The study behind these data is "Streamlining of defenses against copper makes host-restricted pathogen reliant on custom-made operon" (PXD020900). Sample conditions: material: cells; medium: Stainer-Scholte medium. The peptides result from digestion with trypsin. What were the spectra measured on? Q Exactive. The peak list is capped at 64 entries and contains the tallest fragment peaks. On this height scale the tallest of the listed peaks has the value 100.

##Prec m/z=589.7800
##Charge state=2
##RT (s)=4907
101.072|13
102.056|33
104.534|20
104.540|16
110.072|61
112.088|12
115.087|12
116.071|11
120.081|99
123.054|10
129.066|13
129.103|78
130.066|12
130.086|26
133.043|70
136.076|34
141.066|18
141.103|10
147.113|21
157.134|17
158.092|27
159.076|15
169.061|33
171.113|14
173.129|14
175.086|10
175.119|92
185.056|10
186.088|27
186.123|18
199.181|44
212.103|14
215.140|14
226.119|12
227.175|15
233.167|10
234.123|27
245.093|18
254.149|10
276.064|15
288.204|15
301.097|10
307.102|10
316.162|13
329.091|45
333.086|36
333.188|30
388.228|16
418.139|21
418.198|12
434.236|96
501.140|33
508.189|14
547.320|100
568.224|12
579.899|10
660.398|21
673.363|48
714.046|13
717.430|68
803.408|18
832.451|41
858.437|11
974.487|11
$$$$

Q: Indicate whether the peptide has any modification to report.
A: The answer is yes: carbamidomethylation on C3.

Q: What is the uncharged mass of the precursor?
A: Multiplying (m/z − 1.00728) by 2 gives a neutral mass of 1177.545 Da.

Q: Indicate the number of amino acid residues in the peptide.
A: The peptide is 11 residues long.

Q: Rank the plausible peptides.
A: EGC[Carbamidomethyl]DGLITSAR, 99%

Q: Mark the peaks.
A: 175.12 -> y1, 333.19 -> y3, 434.24 -> y4, 547.32 -> y5, 660.40 -> y6, 717.43 -> y7, 832.45 -> y8, 158.09 -> y1-NH3, 316.16 -> y3-NH3, 169.06 -> b2-H2O, 329.09 -> b3-H2O, 501.14 -> b5-H2O, 102.06 -> a1, 159.08 -> a2, 333.09 -> GC[Carbamidomethyl]D internal, 112.09 -> immonium R-NH3, 133.04 -> immonium C(cam)

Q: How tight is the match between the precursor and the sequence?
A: The theoretical m/z is 589.7771, which gives an error of +4.8 ppm.

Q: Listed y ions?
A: y1, y3, y4, y5, y6, y7 and y8.